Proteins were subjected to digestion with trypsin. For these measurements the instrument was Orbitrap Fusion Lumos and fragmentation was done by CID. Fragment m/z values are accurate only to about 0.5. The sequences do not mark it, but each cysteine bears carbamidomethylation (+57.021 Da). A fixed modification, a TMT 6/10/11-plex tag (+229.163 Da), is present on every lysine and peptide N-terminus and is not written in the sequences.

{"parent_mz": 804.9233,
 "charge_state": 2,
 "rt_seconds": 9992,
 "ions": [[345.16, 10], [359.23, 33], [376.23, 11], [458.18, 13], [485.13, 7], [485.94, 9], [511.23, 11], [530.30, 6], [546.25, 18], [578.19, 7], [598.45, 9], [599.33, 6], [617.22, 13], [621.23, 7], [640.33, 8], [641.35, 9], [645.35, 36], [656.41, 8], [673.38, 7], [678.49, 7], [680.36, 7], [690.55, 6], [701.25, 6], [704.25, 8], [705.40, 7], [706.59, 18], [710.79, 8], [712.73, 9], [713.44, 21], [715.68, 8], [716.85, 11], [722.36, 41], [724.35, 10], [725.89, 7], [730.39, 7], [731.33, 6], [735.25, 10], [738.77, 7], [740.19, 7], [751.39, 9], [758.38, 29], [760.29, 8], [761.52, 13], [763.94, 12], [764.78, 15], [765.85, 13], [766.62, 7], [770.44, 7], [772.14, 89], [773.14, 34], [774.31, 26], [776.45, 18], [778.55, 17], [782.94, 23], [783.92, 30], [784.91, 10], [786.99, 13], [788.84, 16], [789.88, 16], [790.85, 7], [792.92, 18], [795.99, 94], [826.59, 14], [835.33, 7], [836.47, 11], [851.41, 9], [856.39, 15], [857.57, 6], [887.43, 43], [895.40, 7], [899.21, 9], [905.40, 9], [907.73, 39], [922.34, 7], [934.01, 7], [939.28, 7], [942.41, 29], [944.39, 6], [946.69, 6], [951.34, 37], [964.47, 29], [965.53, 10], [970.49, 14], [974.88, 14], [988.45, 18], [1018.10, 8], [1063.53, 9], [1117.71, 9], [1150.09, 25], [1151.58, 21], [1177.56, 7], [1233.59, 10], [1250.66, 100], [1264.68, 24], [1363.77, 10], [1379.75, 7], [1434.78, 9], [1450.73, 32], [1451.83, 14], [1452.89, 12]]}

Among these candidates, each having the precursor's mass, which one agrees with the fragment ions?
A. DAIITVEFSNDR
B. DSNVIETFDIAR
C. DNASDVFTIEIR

B
How many b and y ions does each candidate match? 3 for A, 17 for B and 6 for C.

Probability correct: 99%
Ion assignments: 345.16 is b1, 359.23 is y3, 546.25 is b3, 621.23 is y5, 645.35 is b4, 704.25 is y6-H2O, 722.36 is y6, 730.39 is a5, 758.38 is b5, 795.99 is p-H2O++, 851.41 is y7, 887.43 is b6, 964.47 is y8, 965.53 is y8 isotope, 970.49 is b7-H2O, 988.45 is b7, 1063.53 is y9, 1177.56 is y10, 1233.59 is b9-NH3, 1250.66 is b9, 1264.68 is y11, 1363.77 is b10, 1434.78 is b11